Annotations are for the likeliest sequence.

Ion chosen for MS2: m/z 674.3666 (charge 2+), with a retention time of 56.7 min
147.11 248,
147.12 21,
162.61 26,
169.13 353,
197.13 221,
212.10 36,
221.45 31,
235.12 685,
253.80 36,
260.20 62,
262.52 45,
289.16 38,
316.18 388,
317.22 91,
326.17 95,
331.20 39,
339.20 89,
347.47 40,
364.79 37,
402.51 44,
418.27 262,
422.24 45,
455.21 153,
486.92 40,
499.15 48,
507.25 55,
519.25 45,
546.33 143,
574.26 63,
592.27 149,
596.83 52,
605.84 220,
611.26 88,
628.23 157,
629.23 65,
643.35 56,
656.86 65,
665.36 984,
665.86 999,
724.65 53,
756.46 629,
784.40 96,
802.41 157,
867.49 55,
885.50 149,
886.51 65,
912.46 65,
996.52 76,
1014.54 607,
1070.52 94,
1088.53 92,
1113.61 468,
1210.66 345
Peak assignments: 147.11 [y1]; 260.20 [y2]; 317.22 [y3]; 418.27 [y4]; 546.33 [y5]; 756.46 [y7]; 885.50 [y8]; 1014.54 [y9]; 1113.61 [y10]; 1210.66 [y11]; 605.84 [y11^2]; 235.12 [b2]; 592.27 [b5]; 802.41 [b7]; 1088.53 [b10]; 867.49 [y8-H2O]; 996.52 [y9-H2O]; 596.83 [y11-H2O^2]; 316.18 [b3-H2O]; 574.26 [b5-H2O]; 784.40 [b7-H2O]; 912.46 [b8-H2O]; 507.25 [b9-H2O^2]; 1070.52 [b10-H2O]; 665.36 [prec-H2O^2]; 665.86 [prec-NH3^2]; 169.13 [internal-PV-CO]; 197.13 [internal-PV]; 326.17 [internal-PVE]; 339.20 [internal-PLQ]; 455.21 [internal-PVEE]
Best match: HPVEEPLQTGIK 99%
Modified residues: none; Molecular formula: C60H98N16O19; Monoisotopic mass: 1346.7194 Da; Intensity explained: 88%; Bond coverage: 10 of 11; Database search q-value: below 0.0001; Source protein: ATP synthase subunit alpha (atpA, Q6MGM5); Order not shown by the fragments: P6-L7

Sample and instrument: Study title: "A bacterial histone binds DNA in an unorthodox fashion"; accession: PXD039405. Experimental condition: organism: Bdellovibrio bacteriovorus; material: cells; extract: whole cell extract; method: Q Exactive, HCD, 120 min gradient. For digestion, trypsin was used. Fragment ions were generated by HCD.